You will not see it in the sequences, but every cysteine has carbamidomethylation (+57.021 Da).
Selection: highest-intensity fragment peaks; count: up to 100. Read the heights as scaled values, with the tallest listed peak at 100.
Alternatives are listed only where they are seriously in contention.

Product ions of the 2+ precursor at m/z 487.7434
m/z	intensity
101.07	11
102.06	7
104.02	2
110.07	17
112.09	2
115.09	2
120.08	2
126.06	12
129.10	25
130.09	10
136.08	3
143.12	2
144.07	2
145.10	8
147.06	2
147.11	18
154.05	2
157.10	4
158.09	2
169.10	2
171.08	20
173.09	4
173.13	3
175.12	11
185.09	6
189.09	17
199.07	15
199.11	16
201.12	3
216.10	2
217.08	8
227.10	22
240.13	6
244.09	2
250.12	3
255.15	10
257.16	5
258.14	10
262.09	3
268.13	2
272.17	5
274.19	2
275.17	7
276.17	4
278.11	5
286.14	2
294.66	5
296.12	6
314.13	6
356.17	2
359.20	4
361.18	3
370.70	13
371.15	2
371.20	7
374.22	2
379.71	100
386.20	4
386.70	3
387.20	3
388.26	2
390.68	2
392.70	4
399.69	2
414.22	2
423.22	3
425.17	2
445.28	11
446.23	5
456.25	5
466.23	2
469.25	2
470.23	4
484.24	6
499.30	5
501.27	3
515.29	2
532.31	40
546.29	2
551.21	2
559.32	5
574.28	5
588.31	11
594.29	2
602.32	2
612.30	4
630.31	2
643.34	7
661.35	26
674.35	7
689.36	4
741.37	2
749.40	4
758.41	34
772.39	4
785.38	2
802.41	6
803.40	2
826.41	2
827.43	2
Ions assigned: 147.11 -> y1 +K, 275.17 -> y2 +Q, 388.26 -> y3 +L, 445.28 -> y4 +G, 532.31 -> y5 +S, 661.35 -> y6 +E, 758.41 -> y7 +P, 379.71 -> y7(2+), 423.22 -> y8(2+) +S, 217.08 -> b2 +ES, 314.13 -> b3 +P, 129.10 -> y1-18, 130.09 -> y1-17, 257.16 -> y2-18, 258.14 -> y2-17, 643.34 -> y6-18, 370.70 -> y7-18(2+), 371.20 -> y7-17(2+), 827.43 -> y8-18, 414.22 -> y8-18(2+), 199.07 -> b2-18, 296.12 -> b3-18, 425.17 -> b4-18, 102.06 -> a1, 189.09 -> a2, 286.14 -> a3, 157.10 -> int SP-28, 185.09 -> int SP, 199.11 -> int PE-28, 227.10 -> int PE, 371.15 -> int PESG, 386.20 -> int SGLQ, 484.24 -> int PESGL, 612.30 -> int PESGLQ, 101.07 -> Imm-Q
Possible sequences: {"ESPESGLQK": "confident, 99%"}
Mods: none; Formula: C40H67N11O17; Precursor error: +0.6 ppm; Share of listed intensity explained: 64%; Bond coverage: 8 of 8; Protein match: Leucine-rich repeat-containing protein 34 (LRRC34, Q8IZ02); Position in protein: 47-55; Protein's organism: Homo sapiens; Neutral mass: 973.472 Da

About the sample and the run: Species of origin: Homo sapiens. Conditions of this sample: material: ejaculated spermatozoa. Proteins were proteolysed with trypsin. Fragmentation mode: HCD.